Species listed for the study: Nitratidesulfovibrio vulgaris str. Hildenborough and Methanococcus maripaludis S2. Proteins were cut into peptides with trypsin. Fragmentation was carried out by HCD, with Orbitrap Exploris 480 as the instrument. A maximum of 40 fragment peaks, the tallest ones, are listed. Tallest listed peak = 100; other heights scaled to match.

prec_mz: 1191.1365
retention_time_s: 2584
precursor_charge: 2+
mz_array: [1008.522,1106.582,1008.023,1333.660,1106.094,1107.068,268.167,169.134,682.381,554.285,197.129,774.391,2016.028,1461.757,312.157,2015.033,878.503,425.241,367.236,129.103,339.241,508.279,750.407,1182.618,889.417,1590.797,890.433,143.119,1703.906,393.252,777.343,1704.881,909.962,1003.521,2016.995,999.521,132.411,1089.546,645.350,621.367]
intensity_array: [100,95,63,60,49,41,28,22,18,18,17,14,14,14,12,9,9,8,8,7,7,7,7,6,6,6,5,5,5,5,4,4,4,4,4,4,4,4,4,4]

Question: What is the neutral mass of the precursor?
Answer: Computed: 2380.258 Da. Method: (m/z − 1.00728) × 2.

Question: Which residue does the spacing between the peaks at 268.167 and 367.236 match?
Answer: The residue matching the gap of 99.069 is valine (V), residue mass 99.068.

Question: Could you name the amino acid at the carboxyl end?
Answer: The residue is arginine (R).

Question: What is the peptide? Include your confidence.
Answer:
1) GIPVPVDLEKPFSIDENLWGR [0.99]

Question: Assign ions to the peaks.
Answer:
- 645.350: y5
- 774.391: y6 +E
- 889.417: y7 +D
- 1089.546: y9 +SI
- 1333.660: y11 +PF
- 1461.757: y12 +K
- 1590.797: y13 +E
- 1703.906: y14 +L
- 909.962: y15 2+ +D
- 2015.033: y17 +PV
- 1008.023: y17 2+
- 1106.094: y19 2+ +PV
- 268.167: b3 +GIP
- 367.236: b4 +V
- 999.521: y17-NH3 2+
- 143.119: a2
- 339.241: a4
- 1182.618: prec-NH3 2+
- 169.134: int(PV-CO)
- 197.129: int(PV)
- 312.157: int(PVD)
- 393.252: int(PVPV)
- 425.241: int(PVDL)
- 508.279: int(PVPVD)
- 554.285: int(PVDLE)
- 621.367: int(PVPVDL)
- 682.381: int(PVDLEK)
- 1008.522: y17 2+ iso1
- 2016.028: y17 iso1

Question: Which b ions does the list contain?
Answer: b3 and b4.

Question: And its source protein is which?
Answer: Argininosuccinate synthase (argG, P61527, Methanococcus maripaludis), residues 163 to 183.